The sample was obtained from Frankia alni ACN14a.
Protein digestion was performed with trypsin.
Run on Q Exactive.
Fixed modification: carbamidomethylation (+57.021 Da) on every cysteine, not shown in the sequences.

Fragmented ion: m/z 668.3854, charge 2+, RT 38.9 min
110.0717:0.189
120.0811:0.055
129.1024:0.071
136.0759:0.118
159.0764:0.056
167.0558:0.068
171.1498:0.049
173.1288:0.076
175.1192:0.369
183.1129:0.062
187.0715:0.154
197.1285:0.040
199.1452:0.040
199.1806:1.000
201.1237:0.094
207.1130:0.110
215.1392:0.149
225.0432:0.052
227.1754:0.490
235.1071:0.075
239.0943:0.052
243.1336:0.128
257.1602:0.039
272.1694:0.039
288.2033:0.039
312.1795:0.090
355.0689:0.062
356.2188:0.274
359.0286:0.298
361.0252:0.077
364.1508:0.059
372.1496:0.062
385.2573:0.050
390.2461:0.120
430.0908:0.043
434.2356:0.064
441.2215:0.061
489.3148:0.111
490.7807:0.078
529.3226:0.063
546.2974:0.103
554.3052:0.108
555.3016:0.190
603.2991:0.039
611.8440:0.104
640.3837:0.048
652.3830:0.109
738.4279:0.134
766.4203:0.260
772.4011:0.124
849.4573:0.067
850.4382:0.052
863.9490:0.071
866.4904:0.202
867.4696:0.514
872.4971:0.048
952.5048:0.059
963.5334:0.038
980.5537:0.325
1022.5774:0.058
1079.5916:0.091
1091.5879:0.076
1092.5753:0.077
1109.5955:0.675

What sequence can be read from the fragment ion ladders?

The precursor ion at m/z 668.3854 carries charge 2+, so its neutral mass is 1334.756 Da.

Beginning at water plus a proton (19.018), read the y ions from the C-terminus:
y1 175.1192: +156.1014 = R
y3 390.2461: +215.1269 = a gap consistent with K + S
y4 489.3148: +99.0687 = V
y5 652.3830: +163.0682 = Y
y6 766.4203: +114.0373 = N
y7 867.4696: +101.0493 = T
y8 980.5537: +113.0841 = L/I
y9 1109.5955: +129.0418 = E
From: last y ion; to: whole peptide (MH+); difference: 226.17 = a mass that would fit L/I + L/I

b ions, from the N-terminus, starting at a proton (1.007):
b2 227.1754: +226.1681 = a mass that would fit L/I + L/I
b3 356.2188: +129.0434 = E

Sequence with mass gaps: (226.1681 Da)ELTNYV(215.1269 Da)R. I and L are not distinguished.

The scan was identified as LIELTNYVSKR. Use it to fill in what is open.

226.1681: LI, 226.168 by calculation
215.1269: SK, 215.127 by calculation
The peptide's calculated mass is 1334.756 Da.

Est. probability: 99%
What each peak is: 136.0759 is immonium Y, 175.1192 is y1, 197.1285 is int(LT-H2O), 199.1806 is a2, 215.1392 is int(LT), 227.1754 is b2, 243.1336 is int(IE), 356.2188 is b3, 390.2461 is y3, 434.2356 is y7^2, 489.3148 is y4, 490.7807 is y8^2, 546.2974 is y9-H2O^2, 555.3016 is y9^2, 611.8440 is y10^2, 652.3830 is y5, 766.4203 is y6, 849.4573 is y7-H2O, 850.4382 is y7-NH3, 867.4696 is y7, 963.5334 is y8-NH3, 980.5537 is y8, 1091.5879 is y9-H2O, 1092.5753 is y9-NH3, 1109.5955 is y9